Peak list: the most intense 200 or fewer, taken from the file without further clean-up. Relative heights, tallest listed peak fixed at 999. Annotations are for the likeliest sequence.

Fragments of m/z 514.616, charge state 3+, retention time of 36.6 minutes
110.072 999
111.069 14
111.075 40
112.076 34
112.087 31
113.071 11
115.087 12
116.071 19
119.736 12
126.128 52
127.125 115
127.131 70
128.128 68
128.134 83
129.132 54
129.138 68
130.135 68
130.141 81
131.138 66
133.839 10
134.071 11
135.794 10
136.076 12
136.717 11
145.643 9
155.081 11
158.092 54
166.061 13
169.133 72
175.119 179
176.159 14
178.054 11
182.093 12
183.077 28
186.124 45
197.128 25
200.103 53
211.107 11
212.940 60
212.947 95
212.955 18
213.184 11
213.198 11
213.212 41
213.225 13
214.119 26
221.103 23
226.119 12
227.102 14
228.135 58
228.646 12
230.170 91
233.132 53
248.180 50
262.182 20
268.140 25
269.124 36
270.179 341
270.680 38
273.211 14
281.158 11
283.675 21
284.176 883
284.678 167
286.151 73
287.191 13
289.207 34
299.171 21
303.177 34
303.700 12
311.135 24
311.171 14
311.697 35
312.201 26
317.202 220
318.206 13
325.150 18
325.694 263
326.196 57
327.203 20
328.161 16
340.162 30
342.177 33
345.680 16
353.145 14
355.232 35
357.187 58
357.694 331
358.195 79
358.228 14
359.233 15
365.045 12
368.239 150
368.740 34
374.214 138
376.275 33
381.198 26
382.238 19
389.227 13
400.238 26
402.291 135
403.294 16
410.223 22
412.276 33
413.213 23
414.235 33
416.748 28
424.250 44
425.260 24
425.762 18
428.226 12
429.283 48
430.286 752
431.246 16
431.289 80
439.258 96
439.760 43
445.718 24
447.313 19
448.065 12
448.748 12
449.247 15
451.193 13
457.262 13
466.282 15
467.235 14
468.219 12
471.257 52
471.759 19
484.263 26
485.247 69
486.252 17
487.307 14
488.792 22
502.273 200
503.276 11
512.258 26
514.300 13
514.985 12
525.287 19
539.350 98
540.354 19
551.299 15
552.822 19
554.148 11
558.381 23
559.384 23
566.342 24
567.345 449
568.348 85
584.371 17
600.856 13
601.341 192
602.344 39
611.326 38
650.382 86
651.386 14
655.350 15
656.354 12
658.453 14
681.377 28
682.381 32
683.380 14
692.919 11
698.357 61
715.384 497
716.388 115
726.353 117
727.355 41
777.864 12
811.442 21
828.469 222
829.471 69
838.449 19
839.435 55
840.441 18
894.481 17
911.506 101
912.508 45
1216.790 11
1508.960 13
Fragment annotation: 175.12: y1 | 303.18: y2 | 374.21: y3 | 502.27: y4 | 601.34: y5 | 715.38: y6 | 828.47: y7 | 317.20: b1 | 430.29: b2 | 567.35: b3 | 284.18: b3^2 | 357.69: b4^2 | 414.24: b5^2 | 471.26: b6^2 | 158.09: y1-NH3 | 286.15: y2-NH3 | 357.19: y3-NH3 | 484.26: y4-H2O | 485.25: y4-NH3 | 698.36: y6-NH3 | 811.44: y7-NH3 | 911.51: y8-CH4SO | 412.28: b2-H2O | 650.38: b4-CH4SO | 289.21: a1 | 402.29: a2 | 539.35: a3 | 186.12: internal NV-CO | 200.10: internal QA | 214.12: internal NV | 228.14: internal IN | 299.17: internal VQA | 327.20: internal INV | 328.16: internal QAQ | 342.18: internal NVQ | 413.21: internal NVQA | 110.07: immonium H | 112.09: immonium R-NH3 | 230.17: tag ion | 126.13: reporter ion | 127.13: reporter ion | 127.13: reporter ion | 128.13: reporter ion | 128.13: reporter ion | 129.13: reporter ion | 129.14: reporter ion | 130.14: reporter ion | 130.14: reporter ion | 131.14: reporter ion | 111.08: immonium H+i | 284.68: b3^2+i | 318.21: b1+i | 358.20: b4^2+i | 403.29: a2+i | 431.29: b2+i | 471.76: b6^2+i | 486.25: y4-NH3+i | 503.28: y4+i | 540.35: a3+i | 568.35: b3+i | 602.34: y5+i | 651.39: b4-CH4SO+i | 716.39: y6+i | 829.47: y7+i | 912.51: y8-CH4SO+i
Proposed peptide: [+229.1629]-SLHM[+15.9949]INVQAQR
Confidence: high
Modified residues: a TMT 6/10/11-plex tag on the N-terminus and oxidation on M4; Elemental formula: C62[13C]4H113N20[15N]O19S; Calculated mass: 1540.8347 Da; Explained intensity: 70%; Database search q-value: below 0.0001; Protein: Nebulin (NEB, F6U1P4); Position in protein: 7920-7930; Taxon: Equus caballus; Neutral mass: 1540.826 Da; Order taken from the database: none

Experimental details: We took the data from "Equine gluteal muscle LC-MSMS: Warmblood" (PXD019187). Species sampled: Equus caballus. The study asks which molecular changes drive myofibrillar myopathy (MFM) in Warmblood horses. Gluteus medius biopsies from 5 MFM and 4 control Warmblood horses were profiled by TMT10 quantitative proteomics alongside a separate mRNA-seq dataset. Recorded for this sample: strain: Warmblood; material: gluteus medius muscle; mixed groups: myofibrillar myopathy and control horses in one TMT10 set; extract: RIPA buffer protein extract, tryptic peptides. Peptides were produced with trypsin as the protease. The instrument was Q Exactive HF.